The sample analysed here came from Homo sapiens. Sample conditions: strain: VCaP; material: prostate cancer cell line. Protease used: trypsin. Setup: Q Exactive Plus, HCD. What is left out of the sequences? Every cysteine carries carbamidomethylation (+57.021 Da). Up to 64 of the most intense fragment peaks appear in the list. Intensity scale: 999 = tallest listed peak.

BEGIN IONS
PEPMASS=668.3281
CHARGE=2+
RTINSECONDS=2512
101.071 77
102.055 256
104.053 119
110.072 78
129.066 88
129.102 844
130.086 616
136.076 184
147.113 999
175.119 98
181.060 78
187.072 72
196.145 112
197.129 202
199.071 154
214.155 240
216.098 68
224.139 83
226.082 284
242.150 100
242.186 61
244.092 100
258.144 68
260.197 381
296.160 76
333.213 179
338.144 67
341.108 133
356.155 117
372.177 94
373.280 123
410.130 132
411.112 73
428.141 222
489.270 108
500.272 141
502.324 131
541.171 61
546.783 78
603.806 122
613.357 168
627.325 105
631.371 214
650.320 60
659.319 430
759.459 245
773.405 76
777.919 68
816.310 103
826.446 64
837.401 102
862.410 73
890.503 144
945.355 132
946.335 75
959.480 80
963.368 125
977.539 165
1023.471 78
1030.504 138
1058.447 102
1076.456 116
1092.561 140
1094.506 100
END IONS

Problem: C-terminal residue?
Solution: Lysine, K.

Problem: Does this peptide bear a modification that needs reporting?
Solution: No modification to report.

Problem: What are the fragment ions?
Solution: y1 +K = 147.113, y2 +L = 260.197, y3 +L = 373.280, y4 +E = 502.324, y5 +E = 631.371, y6 +K = 759.459, y7 +M = 890.503, y8 +S = 977.539, y8(2+) = 489.270, y9 +D = 1092.561, y9(2+) = 546.783, y10(2+) +N = 603.806, b2 +EN = 244.092, b8 = 963.368, b9 +L = 1076.456, y1-18 = 129.102, y1-17 = 130.086, y2-18 = 242.186, y5-18 = 613.357, b2-18 = 226.082, b3-18 = 341.108, b4-18 = 428.141, b7-18 = 816.310, b8-18 = 945.355, b8-17 = 946.335, b9-18 = 1058.447, a1 = 102.055, a2 = 216.098, p-18(2+) = 659.319, internal KE = 258.144, internal EEL = 372.177, internal KEEL = 500.272, imm M = 104.053

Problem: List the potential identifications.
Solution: ENDSMKEELLK, very high, 99%

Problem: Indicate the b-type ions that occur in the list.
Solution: b2, b8 and b9.

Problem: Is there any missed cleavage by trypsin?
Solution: 1: after K6.